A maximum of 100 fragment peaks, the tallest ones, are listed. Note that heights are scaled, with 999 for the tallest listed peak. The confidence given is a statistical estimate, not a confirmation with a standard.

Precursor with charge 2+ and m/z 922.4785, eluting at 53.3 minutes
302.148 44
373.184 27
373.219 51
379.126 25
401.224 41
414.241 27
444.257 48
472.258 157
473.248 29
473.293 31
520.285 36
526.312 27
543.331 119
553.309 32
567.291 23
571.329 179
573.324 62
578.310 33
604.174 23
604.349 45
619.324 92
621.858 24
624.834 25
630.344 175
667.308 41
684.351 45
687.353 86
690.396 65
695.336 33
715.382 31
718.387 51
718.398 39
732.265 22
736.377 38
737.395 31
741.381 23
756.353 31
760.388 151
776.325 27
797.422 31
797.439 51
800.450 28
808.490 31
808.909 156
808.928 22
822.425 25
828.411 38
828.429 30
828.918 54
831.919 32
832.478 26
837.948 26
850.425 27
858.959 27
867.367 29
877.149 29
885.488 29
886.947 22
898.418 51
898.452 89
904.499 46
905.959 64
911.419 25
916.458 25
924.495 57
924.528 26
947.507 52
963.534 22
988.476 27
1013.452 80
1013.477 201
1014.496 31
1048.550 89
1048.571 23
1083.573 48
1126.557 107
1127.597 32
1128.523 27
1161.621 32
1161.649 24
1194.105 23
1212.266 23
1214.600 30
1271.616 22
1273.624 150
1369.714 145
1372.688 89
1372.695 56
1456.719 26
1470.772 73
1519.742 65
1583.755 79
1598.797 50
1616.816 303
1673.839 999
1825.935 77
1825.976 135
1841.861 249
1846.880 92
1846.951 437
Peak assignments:
- 573.324: y5
- 630.344: y6
- 898.452: y8
- 1013.477: y9
- 1126.557: y10
- 1273.624: y11
- 1372.695: y12
- 1519.742: y13
- 760.388: y13^2
- 1616.816: y14
- 808.909: y14^2
- 1673.839: y15
- 886.947: y16^2
- 472.258: b5
- 571.329: b6
- 718.387: b7
- 1083.573: b10
- 1214.600: b11
- 1271.616: b12
- 1598.797: y14-H2O
- 828.411: y15-H2O^2
- 828.918: y15-NH3^2
- 553.309: b6-H2O
- 444.257: a5
- 543.331: a6
- 690.396: a7
- 302.148: internal GPF
- 604.349: internal PFVFI
Possible sequences:
1. AVGPFVFIDHMGPSELK, probability 99%
Modifications: none; Calculated mass: 1842.9338 Da; Precursor error: +4.7 ppm; Matched intensity: 50%; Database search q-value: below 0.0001; Order not fixed by the main ion series: P13-K17

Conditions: Sample origin: Chryseobacterium nematophagum. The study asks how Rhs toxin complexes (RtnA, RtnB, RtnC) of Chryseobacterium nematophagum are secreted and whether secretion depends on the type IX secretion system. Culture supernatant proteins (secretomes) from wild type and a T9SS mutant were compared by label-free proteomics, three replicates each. Sample conditions: material: culture supernatant (secreted proteins); time: overnight culture; extract: TCA precipitation. The enzyme used for digestion was trypsin. The measurements were made on timsTOF HT.